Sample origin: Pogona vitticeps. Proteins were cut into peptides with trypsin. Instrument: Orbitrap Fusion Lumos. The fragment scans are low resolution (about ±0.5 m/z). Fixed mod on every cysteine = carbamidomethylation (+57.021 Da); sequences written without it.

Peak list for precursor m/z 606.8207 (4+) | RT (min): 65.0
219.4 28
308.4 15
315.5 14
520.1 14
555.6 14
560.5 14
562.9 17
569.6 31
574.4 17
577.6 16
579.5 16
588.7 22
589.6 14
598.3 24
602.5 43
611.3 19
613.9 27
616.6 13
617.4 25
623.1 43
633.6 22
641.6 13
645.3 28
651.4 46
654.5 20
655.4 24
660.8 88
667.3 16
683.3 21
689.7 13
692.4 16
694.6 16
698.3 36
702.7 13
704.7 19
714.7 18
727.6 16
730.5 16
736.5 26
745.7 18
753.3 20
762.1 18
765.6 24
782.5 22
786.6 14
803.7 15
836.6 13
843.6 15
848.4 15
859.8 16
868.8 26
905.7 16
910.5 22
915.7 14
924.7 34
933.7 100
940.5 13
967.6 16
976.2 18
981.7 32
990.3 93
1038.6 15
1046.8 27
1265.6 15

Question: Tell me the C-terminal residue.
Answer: L/I, that is, leucine or isoleucine.

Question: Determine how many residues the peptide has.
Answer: 21 amino acid residues.

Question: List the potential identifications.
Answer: VAHTEEDKQVQKETLELLNSL, confident, 99%

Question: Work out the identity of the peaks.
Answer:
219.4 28 y2
308.4 15 b3
315.5 14 ?
520.1 14 b9++
555.6 14 ?
560.5 14 b10-H2O++
562.9 17 ?
569.6 31 b10++
574.4 17 ?
577.6 16 ?
579.5 16 ?
588.7 22 ?
589.6 14 ?
598.3 24 ?
602.5 43 prec-H2O++++
611.3 19 ?
613.9 27 ?
616.6 13 ?
617.4 25 ?
623.1 43 b16+++
633.6 22 b11++
641.6 13 ?
645.3 28 ?
651.4 46 ?
654.5 20 ?
655.4 24 ?
660.8 88 b17+++
667.3 16 ?
683.3 21 ?
689.7 13 ?
692.4 16 ?
694.6 16 ?
698.3 36 b18+++
702.7 13 ?
704.7 19 ?
714.7 18 ?
727.6 16 ?
730.5 16 ?
736.5 26 b19+++
745.7 18 ?
753.3 20 ?
762.1 18 b13++
765.6 24 ?
782.5 22 b7
786.6 14 ?
803.7 15 b14-H2O++
836.6 13 ?
843.6 15 ?
848.4 15 ?
859.8 16 ?
868.8 26 ?
905.7 16 ?
910.5 22 b8
915.7 14 ?
924.7 34 b16-H2O++
933.7 100 b16++
940.5 13 ?
967.6 16 ?
976.2 18 ?
981.7 32 ?
990.3 93 b17++
1038.6 15 b9
1046.8 27 b18++
1265.6 15 b11

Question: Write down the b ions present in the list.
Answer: b3, b7, b8, b9, b10, b11, b13, b16, b17, b18 and b19.

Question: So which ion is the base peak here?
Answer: m/z 933.7 is identified as b16++, representing the first 16 residues (VAHTEEDKQVQKETLE), charge 2+.